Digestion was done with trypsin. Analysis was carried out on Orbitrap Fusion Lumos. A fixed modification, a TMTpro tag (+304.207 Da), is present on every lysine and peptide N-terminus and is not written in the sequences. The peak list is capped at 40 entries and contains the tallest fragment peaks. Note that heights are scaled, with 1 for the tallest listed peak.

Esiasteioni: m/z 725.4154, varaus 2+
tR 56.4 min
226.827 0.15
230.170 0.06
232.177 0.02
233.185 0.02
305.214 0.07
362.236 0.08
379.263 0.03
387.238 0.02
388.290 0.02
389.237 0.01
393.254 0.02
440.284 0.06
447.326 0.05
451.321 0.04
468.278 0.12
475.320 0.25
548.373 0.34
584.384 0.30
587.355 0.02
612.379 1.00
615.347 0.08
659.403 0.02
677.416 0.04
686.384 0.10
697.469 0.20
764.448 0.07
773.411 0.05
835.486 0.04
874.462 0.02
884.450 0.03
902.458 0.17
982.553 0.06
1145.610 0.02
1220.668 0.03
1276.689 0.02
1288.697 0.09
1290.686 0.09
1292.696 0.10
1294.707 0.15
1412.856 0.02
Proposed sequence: YFASEPK
Confidence: 99%
Theoretical neutral mass: 1448.8161 Da | Share of listed intensity explained: 33% | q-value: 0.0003 | Precursor neutral mass: 1448.816 Da | Residues the ladder does not order: none
Fragment ions:
226.827 0.15 "?"
230.170 0.06 "?"
232.177 0.02 "?"
233.185 0.02 "?"
305.214 0.07 "whole tag"
362.236 0.08 "?"
379.263 0.03 "?"
387.238 0.02 "?"
388.290 0.02 "?"
389.237 0.01 "?"
393.254 0.02 "?"
440.284 0.06 "a1"
447.326 0.05 "?"
451.321 0.04 "y1"
468.278 0.12 "b1"
475.320 0.25 "?"
548.373 0.34 "y2"
584.384 0.30 "?"
587.355 0.02 "a2"
612.379 1.00 "?"
615.347 0.08 "b2"
659.403 0.02 "y3-H2O"
677.416 0.04 "y3"
686.384 0.10 "b3"
697.469 0.20 "?"
764.448 0.07 "y4"
773.411 0.05 "b4"
835.486 0.04 "y5"
874.462 0.02 "a5"
884.450 0.03 "b5-H2O"
902.458 0.17 "b5"
982.553 0.06 "y6"
1145.610 0.02 "?"
1220.668 0.03 "?"
1276.689 0.02 "?"
1288.697 0.09 "?"
1290.686 0.09 "?"
1292.696 0.10 "?"
1294.707 0.15 "?"
1412.856 0.02 "?"